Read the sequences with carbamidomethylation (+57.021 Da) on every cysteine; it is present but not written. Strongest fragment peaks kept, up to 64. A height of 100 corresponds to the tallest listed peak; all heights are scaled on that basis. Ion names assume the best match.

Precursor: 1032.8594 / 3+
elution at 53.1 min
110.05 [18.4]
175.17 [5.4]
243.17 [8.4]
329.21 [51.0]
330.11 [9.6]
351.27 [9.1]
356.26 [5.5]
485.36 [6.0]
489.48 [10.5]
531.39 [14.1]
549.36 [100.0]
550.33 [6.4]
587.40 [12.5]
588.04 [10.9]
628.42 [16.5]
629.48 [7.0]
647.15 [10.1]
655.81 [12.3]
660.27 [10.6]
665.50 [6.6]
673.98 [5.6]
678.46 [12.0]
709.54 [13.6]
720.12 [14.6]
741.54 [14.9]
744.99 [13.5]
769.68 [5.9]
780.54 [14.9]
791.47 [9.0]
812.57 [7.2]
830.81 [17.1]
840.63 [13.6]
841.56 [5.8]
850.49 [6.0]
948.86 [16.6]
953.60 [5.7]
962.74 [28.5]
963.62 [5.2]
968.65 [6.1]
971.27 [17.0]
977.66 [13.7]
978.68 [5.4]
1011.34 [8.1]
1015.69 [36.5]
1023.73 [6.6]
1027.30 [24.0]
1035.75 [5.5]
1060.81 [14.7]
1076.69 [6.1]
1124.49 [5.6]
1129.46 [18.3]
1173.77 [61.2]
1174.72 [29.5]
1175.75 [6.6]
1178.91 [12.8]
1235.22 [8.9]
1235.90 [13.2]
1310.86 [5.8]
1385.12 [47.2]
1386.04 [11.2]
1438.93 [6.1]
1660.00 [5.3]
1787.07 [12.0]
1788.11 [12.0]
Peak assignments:
m/z 175.17: y1 +R
m/z 329.21: y3 +GP
m/z 531.39: y5 +SD
m/z 628.42: y6 +P
m/z 741.54: y7 +L
m/z 840.63: y8 +V
m/z 977.66: y9 +H
m/z 489.48: y9²⁺
m/z 1076.69: y10 +V
m/z 1173.77: y11 +P
m/z 587.40: y11²⁺
m/z 1310.86: y12 +H
m/z 1438.93: y14 +GA
m/z 720.12: y14²⁺
m/z 769.68: y15²⁺ +V
m/z 1124.49: y24²⁺
m/z 971.27: y29³⁺
m/z 850.49: b7
m/z 673.98: b13²⁺
m/z 709.54: b14²⁺ +A
m/z 744.99: b15²⁺ +A
m/z 780.54: b16²⁺ +A
m/z 1787.07: b19 +VGA
m/z 962.74: b20²⁺ +H
m/z 1011.34: b21²⁺ +P
m/z 1060.81: b22²⁺ +V
m/z 1129.46: b23²⁺ +H
m/z 1178.91: b24²⁺ +V
m/z 1235.22: b25²⁺ +L
m/z 1385.12: b28²⁺ +PSD
m/z 953.60: b20-H2O²⁺
m/z 1027.30: parent-H2O³⁺
m/z 110.05: imm. H
m/z 629.48: y6 13C
m/z 841.56: y8 13C
m/z 978.68: y9 13C
m/z 1174.72: y11 13C
m/z 1788.11: b19 13C
Top hit: GEYQESRPLGASAAAAVGAHPVHVLPSDGPR
Est. probability: 99%
Molecular formula: C134H210N42O43; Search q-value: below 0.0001; Species: Toxoplasma gondii; Measured neutral mass: 3095.556 Da; Residues the ladder does not order: G1-E2, Y3-R7, P8-A13, G18-A19, S27-D28, G29-P30

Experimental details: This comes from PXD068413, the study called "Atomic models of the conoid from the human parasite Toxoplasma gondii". Sample species: Toxoplasma gondii. Enzyme used for proteolysis: trypsin. What were the spectra measured on? Orbitrap Eclipse. Low-resolution MS/MS; allow 0.5 m/z on fragment masses.